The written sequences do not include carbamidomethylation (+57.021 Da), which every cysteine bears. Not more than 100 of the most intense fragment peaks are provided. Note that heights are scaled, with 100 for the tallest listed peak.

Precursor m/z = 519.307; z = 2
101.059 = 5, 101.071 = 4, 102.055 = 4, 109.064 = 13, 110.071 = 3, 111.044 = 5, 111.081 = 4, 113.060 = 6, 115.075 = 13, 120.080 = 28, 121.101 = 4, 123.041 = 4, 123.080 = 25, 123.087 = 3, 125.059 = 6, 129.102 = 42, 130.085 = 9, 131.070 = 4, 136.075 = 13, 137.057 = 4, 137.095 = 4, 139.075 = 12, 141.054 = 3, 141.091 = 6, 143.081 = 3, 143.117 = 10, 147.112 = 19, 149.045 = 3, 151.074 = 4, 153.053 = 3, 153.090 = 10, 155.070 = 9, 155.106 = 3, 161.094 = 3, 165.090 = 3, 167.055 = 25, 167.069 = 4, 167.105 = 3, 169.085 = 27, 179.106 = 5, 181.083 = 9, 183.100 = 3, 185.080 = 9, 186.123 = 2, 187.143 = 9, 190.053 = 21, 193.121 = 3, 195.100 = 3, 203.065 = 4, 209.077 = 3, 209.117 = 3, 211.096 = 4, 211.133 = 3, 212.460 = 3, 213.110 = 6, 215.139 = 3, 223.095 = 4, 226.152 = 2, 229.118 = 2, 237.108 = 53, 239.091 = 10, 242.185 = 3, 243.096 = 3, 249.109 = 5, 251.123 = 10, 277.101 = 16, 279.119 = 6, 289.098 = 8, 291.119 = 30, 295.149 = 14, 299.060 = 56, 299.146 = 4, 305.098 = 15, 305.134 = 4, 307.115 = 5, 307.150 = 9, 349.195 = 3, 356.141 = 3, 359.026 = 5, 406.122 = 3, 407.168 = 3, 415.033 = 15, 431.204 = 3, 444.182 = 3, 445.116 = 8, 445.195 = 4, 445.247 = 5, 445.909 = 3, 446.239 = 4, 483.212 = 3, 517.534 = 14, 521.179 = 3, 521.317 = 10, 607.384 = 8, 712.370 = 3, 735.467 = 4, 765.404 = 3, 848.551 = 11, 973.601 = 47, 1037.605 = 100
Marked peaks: 120.080 (imm. F), 129.102 (y1-H2O), 130.085 (y1-NH3), 147.112 (y1), 190.053 (b1), 242.185 (y2-H2O), 607.384 (y5), 735.467 (y6), 848.551 (y7), 1037.605 (precursor)
Best hit: (+42.01)-M(+15.99)IKLFSLK
Estimated confidence: probable, 90%
Cleavages seen: 4 of 7 | Protein match: NEDD8-conjugating enzyme Ubc12 (UBE2M, P61081) | Location: 1-8 | Order not shown by the fragments: L4-L7

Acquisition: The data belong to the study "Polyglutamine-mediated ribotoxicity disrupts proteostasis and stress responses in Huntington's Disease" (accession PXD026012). Species listed for the study: Homo sapiens and Mus musculus. Experimental condition: method: HCD, Orbitrap MS/MS peak list (MaxQuant). The protease used was trypsin. Where isotope peaks gave a fragment's charge, it was converted to its singly charged m/z.